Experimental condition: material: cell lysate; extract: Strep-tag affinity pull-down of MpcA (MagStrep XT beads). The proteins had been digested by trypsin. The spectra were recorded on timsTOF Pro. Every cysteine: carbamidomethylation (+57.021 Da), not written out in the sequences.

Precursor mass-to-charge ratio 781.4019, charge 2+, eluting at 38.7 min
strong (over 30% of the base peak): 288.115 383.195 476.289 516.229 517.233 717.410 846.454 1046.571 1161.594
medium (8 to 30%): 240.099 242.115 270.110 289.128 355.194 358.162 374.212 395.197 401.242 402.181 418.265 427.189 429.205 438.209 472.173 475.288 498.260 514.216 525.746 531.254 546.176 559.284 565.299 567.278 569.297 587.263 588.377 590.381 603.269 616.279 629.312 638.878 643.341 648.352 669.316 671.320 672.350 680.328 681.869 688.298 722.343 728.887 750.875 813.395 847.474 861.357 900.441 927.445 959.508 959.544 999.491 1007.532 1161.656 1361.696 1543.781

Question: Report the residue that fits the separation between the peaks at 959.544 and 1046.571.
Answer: The spacing comes out at 87.027. That corresponds to serine (S), residue mass 87.032.

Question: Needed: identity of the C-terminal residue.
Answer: Lysine (K)

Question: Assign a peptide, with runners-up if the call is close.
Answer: AESIN[+0.9840]SLEELGTVAK, probability 99%

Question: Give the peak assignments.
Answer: y4 (418.265) | y5 +G (475.288) | y6 +L (588.377) | y7 +E (717.410) | y8 +E (846.454) | y9 +L (959.544) | y10 +S (1046.571) | y11 +N[+0.9840] (1161.594) | y13 +SI (1361.696) | b3 +AES (288.115) | b5 +IN[+0.9840] (516.229) | b6 +S (603.269) | y4-NH3 (401.242) | y13-H2O++ (672.350) | b3-H2O (270.110) | b4-H2O (383.195)

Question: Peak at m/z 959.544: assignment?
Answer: The signal at m/z 959.544 is annotated y9: the last 9 residues (LEELGTVAK), charge 1+.

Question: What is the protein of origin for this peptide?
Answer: Small ribosomal subunit protein uS9 (rpsI, Q57DW2), residues 2 to 16.

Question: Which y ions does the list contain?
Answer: y4, y5, y6, y7, y8, y9, y10, y11 and y13.